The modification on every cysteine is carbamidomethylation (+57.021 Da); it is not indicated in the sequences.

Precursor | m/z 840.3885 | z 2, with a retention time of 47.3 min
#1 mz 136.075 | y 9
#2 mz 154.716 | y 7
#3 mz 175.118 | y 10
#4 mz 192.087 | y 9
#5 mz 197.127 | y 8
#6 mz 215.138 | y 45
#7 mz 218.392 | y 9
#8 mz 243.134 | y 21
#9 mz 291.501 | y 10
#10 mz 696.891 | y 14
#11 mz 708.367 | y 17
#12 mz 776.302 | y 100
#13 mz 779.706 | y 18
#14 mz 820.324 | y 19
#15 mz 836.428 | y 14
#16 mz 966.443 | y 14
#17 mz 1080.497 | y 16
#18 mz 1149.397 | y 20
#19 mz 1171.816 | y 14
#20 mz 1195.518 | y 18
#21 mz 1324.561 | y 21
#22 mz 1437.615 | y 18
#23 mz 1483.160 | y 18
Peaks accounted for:
* 175.118 = y1+ +R
* 708.367 = y5+
* 836.428 = y6+ +Q
* 1080.497 = y8+ +DE
* 1195.518 = y9+ +D
* 1324.561 = y10+ +E
* 243.134 = b2+ +EI
* 215.138 = a2+
* 136.075 = immonium Y
Top hit: EIIEDDEQYEQIR
Confidence in the match: 0.99
Modifications: none | Calculated mass: 1678.7686 Da | Share of listed intensity explained: 38% | Bond coverage: 7 of 12 | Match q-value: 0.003 | Protein match: Chromo domain-containing protein (GSPATT00026339001, A0EFC5) | Measured neutral mass: 1678.762 Da | Order not shown by the fragments: E1-I2, D6-E7, Y9-I12

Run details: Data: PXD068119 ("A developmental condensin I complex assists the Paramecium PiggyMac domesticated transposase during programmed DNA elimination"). The sample is from Paramecium tetraurelia. The digesting enzyme was trypsin. Spectrometer: timsTOF Pro 2.